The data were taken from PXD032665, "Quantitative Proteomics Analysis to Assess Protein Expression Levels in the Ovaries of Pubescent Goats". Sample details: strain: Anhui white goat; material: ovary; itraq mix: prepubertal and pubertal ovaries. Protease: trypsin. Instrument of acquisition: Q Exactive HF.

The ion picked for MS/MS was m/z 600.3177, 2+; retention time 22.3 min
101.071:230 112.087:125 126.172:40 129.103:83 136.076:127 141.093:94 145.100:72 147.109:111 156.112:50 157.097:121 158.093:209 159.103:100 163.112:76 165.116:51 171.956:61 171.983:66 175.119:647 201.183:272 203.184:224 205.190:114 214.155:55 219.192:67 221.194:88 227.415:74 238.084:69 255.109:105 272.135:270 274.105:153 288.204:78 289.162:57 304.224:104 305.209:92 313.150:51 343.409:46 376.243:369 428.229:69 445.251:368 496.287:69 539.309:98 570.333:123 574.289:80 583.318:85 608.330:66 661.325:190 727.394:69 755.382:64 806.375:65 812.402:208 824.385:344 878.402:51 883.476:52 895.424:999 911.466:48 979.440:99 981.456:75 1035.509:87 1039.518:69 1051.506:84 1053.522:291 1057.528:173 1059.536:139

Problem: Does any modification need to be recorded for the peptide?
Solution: Yes, modified as follows: an iTRAQ 8-plex tag on the N-terminus.

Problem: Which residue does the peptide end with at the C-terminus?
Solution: That is arginine (R).

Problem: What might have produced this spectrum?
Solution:
1. (+304.21)-AYSEGVNR: 0.99

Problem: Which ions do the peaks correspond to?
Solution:
112.087  immonium R-NH3
136.076  immonium Y
158.093  y1-NH3
175.119  y1
272.135  y2-NH3
289.162  y2
305.209  cleaved tag
376.243  b1
428.229  y4-NH3
445.251  y4
539.309  b2
574.289  y5
608.330  b3-H2O
661.325  y6
755.382  b4
806.375  y7-H2O
812.402  b5
824.385  y7
883.476  a6
911.466  b6

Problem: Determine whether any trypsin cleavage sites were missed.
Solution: No missed cleavages.